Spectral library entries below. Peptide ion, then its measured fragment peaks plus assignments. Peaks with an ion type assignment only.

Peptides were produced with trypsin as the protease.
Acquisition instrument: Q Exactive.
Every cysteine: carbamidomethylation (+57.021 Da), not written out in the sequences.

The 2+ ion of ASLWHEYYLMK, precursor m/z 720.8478
Mz 102.056 Int 24 "imm E"
Mz 104.054 Int 26 "imm M"
Mz 110.072 Int 43 "imm H"
Mz 129.103 Int 87 "y1-H2O"
Mz 130.087 Int 42 "y1-NH3"
Mz 131.082 Int 11 "a2"
Mz 136.076 Int 53 "imm Y"
Mz 147.113 Int 100 "y1"
Mz 159.077 Int 31 "b2"
Mz 159.092 Int 87 "imm W"
Mz 254.151 Int 26 "b3-H2O"
Mz 278.155 Int 39 "y2"
Mz 492.238 Int 27 "y7(2+)"
Mz 554.303 Int 10 "y4"
Mz 585.273 Int 23 "y8(2+)"
Mz 593.234 Int 13 "int. HEYY"
Mz 717.364 Int 11 "y5"
Mz 846.411 Int 44 "y6"
Mz 887.409 Int 12 "b7"
Mz 983.461 Int 55 "y7"
Probability correct: 90%

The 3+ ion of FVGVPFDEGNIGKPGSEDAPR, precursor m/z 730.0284
Mz 171.113 Int 3 "int. IG"
Mz 175.119 Int 9 "y1"
Mz 219.150 Int 38 "a2"
Mz 247.145 Int 35 "b2"
Mz 272.173 Int 3 "y2"
Mz 304.167 Int 51 "b3"
Mz 343.212 Int 15 "y3"
Mz 360.155 Int 4 "int. PFD"
Mz 375.242 Int 23 "a4"
Mz 403.235 Int 3 "b4"
Mz 660.268 Int 5 "int. PFDEGN"
Mz 713.846 Int 3 "y14(2+)"
Mz 771.368 Int 12 "y15(2+)"
Mz 828.387 Int 49 "y8"
Mz 844.905 Int 8 "y16(2+)"
Mz 884.413 Int 3 "y17-H2O(2+)"
Mz 893.428 Int 100 "y17(2+)"
Mz 971.475 Int 13 "y19(2+)"
Mz 1013.508 Int 18 "y10"
Mz 1297.648 Int 3 "y13"
Probability correct: 99%